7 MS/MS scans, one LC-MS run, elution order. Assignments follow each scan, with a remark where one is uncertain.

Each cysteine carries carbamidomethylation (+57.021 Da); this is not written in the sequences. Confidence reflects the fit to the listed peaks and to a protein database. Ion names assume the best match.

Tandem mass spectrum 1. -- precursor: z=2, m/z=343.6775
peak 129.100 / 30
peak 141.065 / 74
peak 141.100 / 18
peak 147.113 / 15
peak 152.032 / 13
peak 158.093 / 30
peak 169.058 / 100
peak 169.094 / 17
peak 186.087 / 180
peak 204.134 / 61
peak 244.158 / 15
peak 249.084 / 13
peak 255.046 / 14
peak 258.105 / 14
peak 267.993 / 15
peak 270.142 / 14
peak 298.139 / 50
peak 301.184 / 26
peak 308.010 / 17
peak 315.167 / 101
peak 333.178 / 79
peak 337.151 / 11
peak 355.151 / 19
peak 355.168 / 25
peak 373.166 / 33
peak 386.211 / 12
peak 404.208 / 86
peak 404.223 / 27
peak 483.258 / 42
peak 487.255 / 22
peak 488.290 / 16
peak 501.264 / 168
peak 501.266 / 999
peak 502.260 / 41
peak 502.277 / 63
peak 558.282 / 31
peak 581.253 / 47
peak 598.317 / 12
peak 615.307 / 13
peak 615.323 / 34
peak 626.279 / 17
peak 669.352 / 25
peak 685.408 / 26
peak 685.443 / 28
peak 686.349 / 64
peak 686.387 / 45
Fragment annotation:
mz,ion
147.113,y1
158.093,a2
169.058,b2-NH3
186.087,b2
204.134,y2
298.139,internal-PAE
315.167,y3-H2O
333.178,y3
337.151,b4-NH3
404.208,y4
483.258,y5-H2O
501.266,y5
615.307,y6
686.349,p
Top candidate: ANPAEGK
Confidence: 0.98
Competing matches: -

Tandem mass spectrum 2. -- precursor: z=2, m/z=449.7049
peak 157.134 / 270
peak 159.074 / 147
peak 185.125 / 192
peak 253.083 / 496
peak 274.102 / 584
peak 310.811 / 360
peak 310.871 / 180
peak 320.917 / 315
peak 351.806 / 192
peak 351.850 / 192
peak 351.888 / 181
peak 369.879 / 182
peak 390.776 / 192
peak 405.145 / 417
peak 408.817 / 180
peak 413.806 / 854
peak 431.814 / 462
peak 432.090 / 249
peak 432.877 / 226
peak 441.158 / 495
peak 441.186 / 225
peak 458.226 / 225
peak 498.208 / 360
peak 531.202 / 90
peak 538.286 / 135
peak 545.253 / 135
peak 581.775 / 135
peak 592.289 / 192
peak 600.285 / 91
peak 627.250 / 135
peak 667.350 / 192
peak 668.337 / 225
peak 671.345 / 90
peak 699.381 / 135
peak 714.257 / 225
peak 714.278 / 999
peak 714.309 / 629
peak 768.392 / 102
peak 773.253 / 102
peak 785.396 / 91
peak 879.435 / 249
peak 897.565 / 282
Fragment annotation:
mz,ion
157.134,a2
185.125,b2
498.208,y3
627.250,y4
714.278,y5
Top candidate: AISEYCR
Confidence: 0.40
Competing matches: -

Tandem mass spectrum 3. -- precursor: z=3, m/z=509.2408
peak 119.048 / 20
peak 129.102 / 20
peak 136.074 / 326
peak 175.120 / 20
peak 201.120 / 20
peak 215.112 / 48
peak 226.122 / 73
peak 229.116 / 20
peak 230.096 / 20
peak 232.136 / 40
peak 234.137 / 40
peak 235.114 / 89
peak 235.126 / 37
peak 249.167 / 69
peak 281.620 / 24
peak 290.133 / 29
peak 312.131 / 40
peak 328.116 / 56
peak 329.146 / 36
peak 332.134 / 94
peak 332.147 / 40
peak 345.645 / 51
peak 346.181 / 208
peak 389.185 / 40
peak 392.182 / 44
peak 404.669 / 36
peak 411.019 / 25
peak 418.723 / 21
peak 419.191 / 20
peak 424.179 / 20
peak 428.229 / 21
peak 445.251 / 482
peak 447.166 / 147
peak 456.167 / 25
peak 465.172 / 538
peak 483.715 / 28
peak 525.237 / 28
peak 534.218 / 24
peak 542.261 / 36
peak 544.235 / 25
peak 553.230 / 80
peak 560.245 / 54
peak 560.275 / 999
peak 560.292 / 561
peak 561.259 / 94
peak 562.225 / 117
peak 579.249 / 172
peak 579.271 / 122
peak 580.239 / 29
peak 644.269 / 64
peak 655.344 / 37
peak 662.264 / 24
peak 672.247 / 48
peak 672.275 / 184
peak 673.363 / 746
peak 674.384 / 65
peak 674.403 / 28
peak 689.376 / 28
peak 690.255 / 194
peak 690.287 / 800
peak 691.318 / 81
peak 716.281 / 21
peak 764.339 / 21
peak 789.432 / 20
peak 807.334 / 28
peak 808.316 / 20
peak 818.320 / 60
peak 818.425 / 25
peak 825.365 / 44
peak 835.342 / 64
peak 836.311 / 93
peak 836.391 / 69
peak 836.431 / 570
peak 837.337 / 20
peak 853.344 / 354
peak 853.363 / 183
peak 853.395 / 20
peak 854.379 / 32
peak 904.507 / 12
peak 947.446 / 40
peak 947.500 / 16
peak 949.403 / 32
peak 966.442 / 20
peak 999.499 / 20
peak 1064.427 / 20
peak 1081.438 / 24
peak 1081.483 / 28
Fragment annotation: no assignments
Top candidate: no peptide assigned

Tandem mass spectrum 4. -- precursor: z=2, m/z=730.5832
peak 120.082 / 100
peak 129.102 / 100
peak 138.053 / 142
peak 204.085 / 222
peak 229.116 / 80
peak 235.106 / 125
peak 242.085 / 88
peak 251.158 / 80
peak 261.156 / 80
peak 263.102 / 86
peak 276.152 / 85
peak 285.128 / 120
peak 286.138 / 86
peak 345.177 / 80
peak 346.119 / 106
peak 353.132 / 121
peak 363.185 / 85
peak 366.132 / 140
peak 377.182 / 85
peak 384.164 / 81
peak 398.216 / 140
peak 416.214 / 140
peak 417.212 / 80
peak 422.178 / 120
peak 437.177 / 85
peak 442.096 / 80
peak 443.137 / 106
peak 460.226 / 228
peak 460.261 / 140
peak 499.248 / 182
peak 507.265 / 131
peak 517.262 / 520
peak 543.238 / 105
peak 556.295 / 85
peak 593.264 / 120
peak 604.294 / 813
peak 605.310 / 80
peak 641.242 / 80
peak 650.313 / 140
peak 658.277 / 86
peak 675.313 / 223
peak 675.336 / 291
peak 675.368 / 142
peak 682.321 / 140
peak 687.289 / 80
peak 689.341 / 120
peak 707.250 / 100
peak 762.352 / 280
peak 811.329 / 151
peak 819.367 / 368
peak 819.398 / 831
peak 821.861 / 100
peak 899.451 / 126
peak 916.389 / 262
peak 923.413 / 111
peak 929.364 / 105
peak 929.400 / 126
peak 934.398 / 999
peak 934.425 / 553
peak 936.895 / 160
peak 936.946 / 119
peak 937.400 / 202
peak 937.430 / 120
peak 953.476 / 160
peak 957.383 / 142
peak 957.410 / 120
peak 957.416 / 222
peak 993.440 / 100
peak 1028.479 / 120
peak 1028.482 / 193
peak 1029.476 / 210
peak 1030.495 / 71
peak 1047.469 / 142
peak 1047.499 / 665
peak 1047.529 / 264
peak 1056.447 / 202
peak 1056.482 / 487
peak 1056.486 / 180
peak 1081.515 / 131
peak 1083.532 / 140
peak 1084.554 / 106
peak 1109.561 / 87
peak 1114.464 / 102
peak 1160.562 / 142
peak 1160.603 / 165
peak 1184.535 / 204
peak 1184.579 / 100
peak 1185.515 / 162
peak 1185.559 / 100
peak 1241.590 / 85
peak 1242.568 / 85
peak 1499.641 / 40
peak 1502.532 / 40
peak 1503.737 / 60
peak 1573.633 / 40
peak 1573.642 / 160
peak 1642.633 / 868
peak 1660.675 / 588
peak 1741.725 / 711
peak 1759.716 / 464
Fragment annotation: no assignments
Top candidate: unassigned

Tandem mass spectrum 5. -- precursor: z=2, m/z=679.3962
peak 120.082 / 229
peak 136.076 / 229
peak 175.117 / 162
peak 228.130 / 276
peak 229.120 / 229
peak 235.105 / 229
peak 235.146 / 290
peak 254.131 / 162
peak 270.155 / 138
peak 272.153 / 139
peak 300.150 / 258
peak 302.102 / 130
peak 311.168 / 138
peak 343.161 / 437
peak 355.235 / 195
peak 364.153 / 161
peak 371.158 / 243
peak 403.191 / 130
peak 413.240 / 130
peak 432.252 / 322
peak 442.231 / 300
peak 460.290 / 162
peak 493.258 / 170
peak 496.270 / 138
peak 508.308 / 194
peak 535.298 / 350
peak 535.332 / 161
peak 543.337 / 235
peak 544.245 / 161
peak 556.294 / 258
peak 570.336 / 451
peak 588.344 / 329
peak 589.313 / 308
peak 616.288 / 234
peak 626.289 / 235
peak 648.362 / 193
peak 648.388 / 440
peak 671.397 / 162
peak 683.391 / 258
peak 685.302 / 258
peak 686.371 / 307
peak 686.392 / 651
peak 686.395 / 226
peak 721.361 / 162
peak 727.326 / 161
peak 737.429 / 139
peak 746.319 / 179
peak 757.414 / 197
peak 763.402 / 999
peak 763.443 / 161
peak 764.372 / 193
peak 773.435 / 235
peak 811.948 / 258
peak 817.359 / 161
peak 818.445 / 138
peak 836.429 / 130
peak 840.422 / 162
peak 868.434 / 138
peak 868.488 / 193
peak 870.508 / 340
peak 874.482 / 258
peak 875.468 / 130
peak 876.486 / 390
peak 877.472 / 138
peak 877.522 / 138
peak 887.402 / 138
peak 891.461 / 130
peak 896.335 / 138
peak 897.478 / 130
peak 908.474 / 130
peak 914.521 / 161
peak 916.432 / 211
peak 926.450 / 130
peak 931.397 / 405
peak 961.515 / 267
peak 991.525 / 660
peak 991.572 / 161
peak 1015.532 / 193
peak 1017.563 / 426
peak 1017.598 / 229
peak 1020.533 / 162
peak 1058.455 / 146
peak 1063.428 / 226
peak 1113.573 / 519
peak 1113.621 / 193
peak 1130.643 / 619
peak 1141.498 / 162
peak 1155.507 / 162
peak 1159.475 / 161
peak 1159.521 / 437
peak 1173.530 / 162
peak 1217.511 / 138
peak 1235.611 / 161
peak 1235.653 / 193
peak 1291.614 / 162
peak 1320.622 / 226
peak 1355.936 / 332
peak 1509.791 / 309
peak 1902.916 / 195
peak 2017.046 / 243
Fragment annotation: no assignments
Top candidate: unidentified

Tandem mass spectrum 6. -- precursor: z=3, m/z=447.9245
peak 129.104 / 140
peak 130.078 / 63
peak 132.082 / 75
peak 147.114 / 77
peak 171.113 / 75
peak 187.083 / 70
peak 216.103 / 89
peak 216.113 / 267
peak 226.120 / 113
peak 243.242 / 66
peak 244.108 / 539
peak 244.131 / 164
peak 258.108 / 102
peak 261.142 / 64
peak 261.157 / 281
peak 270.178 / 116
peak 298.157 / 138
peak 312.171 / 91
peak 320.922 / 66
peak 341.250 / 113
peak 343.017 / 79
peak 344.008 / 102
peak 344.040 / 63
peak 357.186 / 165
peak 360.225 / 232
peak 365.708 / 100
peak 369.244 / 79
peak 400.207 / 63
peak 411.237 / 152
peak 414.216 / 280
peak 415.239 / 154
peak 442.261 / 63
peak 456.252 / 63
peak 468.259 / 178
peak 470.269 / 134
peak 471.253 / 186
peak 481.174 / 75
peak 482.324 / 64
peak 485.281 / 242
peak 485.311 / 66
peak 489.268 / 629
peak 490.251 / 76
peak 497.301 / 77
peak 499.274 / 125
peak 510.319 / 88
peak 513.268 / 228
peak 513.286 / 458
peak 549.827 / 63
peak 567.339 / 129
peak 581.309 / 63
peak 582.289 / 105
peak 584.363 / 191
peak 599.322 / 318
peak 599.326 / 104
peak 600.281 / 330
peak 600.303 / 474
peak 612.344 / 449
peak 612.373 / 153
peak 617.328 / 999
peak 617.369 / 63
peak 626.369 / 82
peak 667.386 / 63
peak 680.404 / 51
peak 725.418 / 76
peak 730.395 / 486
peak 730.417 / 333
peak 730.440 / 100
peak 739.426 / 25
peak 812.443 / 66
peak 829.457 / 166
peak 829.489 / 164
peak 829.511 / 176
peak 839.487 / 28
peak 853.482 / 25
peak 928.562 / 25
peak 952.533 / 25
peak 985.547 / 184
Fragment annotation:
mz,ion
129.104,y1-H2O
147.114,y1
171.113,internal-LG
216.113,a2
244.108,b2
244.131,y2-NH3
258.108,internal-QE
261.157,y2
357.186,b3
360.225,y3
365.708,y6(2+)
414.216,b4
415.239,y7(2+)
471.253,y4-H2O
489.268,y4
513.286,b5
549.827,y10(2+)
599.322,y5-H2O
600.303,y5-NH3
612.344,b6
617.328,y5
730.417,y6
812.443,y7-NH3
829.489,y7
853.482,b8
928.562,y8
Top candidate: GWLGVVIQEVNK
Confidence: 0.99
Competing matches: -

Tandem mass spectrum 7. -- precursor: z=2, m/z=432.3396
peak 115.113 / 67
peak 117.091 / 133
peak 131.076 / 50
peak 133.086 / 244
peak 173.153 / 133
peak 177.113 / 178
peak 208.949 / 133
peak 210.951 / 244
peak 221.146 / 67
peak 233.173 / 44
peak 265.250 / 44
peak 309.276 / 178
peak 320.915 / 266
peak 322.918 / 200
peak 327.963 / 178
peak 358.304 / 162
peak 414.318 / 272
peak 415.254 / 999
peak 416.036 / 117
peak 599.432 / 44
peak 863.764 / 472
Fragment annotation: no assignments
Top candidate: no confident match

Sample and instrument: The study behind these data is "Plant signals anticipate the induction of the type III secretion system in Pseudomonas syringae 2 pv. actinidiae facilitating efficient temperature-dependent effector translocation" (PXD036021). Taxon: Pseudomonas syringae. Sample details: material: culture supernatant (secretome); medium: hrp-inducing minimal medium (HIM). Cleavage enzyme: trypsin. Analysis was carried out on TripleTOF 5600.